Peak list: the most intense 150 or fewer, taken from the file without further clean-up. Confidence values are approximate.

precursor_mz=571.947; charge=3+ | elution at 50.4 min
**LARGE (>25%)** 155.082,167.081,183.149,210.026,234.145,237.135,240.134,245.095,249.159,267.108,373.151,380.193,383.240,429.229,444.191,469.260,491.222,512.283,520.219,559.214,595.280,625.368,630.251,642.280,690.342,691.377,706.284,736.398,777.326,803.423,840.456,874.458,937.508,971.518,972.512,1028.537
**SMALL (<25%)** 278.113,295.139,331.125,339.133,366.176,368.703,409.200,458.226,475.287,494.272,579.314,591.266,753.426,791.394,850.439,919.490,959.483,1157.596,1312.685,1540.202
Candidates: {"FPM(ox)QADAPSQLEHVK": "probable"}
Modifications: oxidation on M3 | Molecular formula: C75H116N20O24S | Explained intensity: 46% | Bond coverage: 9 of 14 | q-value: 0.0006 | Specificity: one end was not made by the enzyme | Order not shown by the fragments: F1-Q4, H13-K15
Labelled peaks: 383.240 [y3]; 512.283 [y4]; 625.368 [y5]; 753.426 [y6]; 840.456 [y7]; 937.508 [y8]; 469.260 [y8^2]; 520.219 [b4]; 591.266 [b5]; 706.284 [b6]; 777.326 [b7]; 494.272 [y4-H2O]; 736.398 [y6-NH3]; 368.703 [y6-NH3^2]; 919.490 [y8-H2O]; 366.176 [internal EHV]; 373.151 [internal PM(ox)Q]; 380.193 [internal LEH]; 444.191 [internal PM(ox)QA]; 458.226 [internal SQLE]; 630.251 [internal PM(ox)QADA]

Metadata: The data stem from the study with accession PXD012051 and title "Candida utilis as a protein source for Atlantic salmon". Sampled organism(s): Salmo salar. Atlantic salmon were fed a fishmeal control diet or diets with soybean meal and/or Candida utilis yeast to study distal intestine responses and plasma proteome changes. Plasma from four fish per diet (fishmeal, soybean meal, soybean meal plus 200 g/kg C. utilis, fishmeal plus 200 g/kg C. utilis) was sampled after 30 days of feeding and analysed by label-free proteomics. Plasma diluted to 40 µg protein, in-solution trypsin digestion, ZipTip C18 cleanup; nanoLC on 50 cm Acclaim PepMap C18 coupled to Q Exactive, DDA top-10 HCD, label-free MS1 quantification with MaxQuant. Conditions of this sample: material: blood plasma. Cleaved with trypsin. The instrument in this experiment was Q Exactive.